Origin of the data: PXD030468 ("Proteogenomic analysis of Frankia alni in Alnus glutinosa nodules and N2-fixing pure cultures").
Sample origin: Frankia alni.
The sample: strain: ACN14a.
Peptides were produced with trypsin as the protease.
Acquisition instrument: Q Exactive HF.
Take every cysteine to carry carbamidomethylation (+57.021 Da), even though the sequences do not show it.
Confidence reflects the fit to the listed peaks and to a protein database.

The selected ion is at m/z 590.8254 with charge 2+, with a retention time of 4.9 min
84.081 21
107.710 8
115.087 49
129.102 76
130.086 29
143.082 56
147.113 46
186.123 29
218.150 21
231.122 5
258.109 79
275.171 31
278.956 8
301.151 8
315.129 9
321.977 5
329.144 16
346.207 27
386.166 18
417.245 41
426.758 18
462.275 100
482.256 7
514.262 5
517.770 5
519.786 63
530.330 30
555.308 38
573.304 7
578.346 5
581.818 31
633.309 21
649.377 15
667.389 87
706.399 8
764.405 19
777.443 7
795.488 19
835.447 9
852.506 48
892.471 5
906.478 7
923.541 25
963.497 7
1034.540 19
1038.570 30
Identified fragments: 84.081 = imm(K-NH3); 115.087 = a2; 129.102 = y1-H2O; 130.086 = y1-NH3; 143.082 = b2; 147.113 = y1; 186.123 = int(GK); 218.150 = y2; 258.109 = b3; 275.171 = y3; 301.151 = a4; 315.129 = int(ADAG); 329.144 = b4; 346.207 = y4; 386.166 = b5; 417.245 = y5; 426.758 = y9 2+; 462.275 = y10 2+; 482.256 = b11 2+; 514.262 = b6; 517.770 = b12 2+; 519.786 = y11 2+; 530.330 = y6; 555.308 = y12 2+; 581.818 = prec-H2O 2+; 633.309 = b7-H2O; 667.389 = y7; 764.405 = b8; 795.488 = y8; 835.447 = b9; 852.506 = y9; 906.478 = b10; 923.541 = y10; 963.497 = b11; 1034.540 = b12; 1038.570 = y11
Shortlist:
* AADAGKHLAAGAK (prob. 0.99)
Molecular formula: C50H85N17O16
Precursor mass error: +0.2 ppm
Intensity explained: 94%
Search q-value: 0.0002
From protein: Glyceraldehyde-3-phosphate dehydrogenase A (gapA, Q0RH05)
Residues: 105-117
Measured neutral mass: 1179.636 Da
Order not shown by the fragments: none